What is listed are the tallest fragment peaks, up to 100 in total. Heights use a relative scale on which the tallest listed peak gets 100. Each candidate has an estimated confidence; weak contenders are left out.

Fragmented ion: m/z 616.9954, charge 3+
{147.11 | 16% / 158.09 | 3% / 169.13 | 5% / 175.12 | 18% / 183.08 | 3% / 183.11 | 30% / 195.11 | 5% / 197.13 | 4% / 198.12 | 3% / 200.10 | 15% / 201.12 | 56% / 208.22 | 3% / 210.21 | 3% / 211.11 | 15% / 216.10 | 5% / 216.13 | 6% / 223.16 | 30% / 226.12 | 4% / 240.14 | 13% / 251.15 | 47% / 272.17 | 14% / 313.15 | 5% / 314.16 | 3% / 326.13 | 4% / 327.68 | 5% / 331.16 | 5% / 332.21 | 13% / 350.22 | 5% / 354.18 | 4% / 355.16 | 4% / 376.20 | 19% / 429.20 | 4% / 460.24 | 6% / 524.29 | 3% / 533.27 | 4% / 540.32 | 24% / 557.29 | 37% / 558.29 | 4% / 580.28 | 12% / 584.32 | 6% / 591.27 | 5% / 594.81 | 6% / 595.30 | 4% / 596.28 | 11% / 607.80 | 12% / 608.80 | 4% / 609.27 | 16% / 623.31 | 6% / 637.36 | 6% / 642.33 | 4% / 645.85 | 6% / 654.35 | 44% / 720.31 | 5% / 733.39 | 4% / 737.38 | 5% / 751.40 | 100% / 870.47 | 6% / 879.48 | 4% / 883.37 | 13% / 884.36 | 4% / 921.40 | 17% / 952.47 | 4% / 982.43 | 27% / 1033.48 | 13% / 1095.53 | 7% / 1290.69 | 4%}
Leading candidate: EVDSKPVSQKPPPPSEK - 90%
Modifications: none | Monoisotopic mass: 1847.9629 Da | Precursor error: +0.8 ppm | Matched intensity: 49% | From protein: BAG family molecular chaperone regulator 3 (BAG3, O95817) | Measured neutral mass: 1847.964 Da | Order not fixed by the main ion series: E1-K5, P6-Q9, P14-E16
Peak assignments:
751.40 → y(7)
201.12 → a(2)
654.35 → y(6)
557.29 → y(5)
540.32 → internal PVSQK
376.20 → y(7)++
147.11 → y(1)
211.11 → b(2)-H2O
637.36 → internal PVSQKP
216.13 → internal SK
645.85 → y(12)++
460.24 → y(4)
313.15 → internal DSK-H2O
737.38 → b(7)-H2O
331.16 → internal DSK
327.68 → y(6)++
195.11 → internal PP
216.10 → internal SQ
169.13 → internal PV-CO
733.39 → y(7)-H2O
326.13 → b(3)-H2O
952.47 → b(9)-H2O
197.13 → internal PV
879.48 → y(8)
1290.69 → y(12)
198.12 → internal SK-H2O

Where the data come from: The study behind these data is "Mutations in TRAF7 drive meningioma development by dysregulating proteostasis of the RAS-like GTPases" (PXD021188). organism=Homo sapiens. Recorded for this sample: material: primary meningeal cells; extract: tryptic digest, total proteome. Protease: trypsin. Run on Q Exactive HF.